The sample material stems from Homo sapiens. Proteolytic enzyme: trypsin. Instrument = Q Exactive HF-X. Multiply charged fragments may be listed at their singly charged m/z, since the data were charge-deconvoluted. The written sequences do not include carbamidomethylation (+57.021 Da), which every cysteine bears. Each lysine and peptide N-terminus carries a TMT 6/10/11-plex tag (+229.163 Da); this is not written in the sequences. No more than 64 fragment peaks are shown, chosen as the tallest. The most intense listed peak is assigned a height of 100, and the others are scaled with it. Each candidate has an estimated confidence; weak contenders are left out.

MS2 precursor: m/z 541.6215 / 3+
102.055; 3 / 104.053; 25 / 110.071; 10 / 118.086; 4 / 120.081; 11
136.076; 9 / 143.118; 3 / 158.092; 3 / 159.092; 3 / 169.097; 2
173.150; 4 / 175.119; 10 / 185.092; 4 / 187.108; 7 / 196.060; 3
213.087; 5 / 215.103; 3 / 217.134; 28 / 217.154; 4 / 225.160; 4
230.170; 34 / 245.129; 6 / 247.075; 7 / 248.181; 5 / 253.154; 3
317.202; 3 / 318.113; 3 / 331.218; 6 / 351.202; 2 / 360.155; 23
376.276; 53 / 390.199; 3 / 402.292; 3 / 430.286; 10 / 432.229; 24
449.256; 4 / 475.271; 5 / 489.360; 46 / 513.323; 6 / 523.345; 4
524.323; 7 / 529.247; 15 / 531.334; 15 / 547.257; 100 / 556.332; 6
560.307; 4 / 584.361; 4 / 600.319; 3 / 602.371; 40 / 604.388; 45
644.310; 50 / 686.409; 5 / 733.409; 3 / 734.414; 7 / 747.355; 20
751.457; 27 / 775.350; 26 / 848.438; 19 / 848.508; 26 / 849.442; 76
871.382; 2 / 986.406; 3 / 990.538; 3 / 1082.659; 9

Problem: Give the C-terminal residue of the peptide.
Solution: K, lysine.

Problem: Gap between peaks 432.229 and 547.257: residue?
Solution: Subtraction gives 115.028, which matches the residue mass of aspartate (D) (115.027).

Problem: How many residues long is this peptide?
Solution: Peptide length = 10 residues.

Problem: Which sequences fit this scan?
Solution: {"SDDPMPFDIK": 0.99}

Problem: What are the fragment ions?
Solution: 547.257 is b3+; 376.276 is y1+; 644.310 is b4+; 489.360 is y2+; 604.388 is y3+; 230.170 is cleaved tag; 217.134 is internal PF-CO; 751.457 is y4+; 848.508 is y5+; 775.350 is b5+; 104.053 is Imm-M; 432.229 is b2+; 360.155 is internal PFD; 747.355 is a5+; 529.247 is b3-H2O+; 120.081 is Imm-F; 245.129 is internal PF; 213.087 is internal DP; 185.092 is internal DP-CO; 317.202 is b1+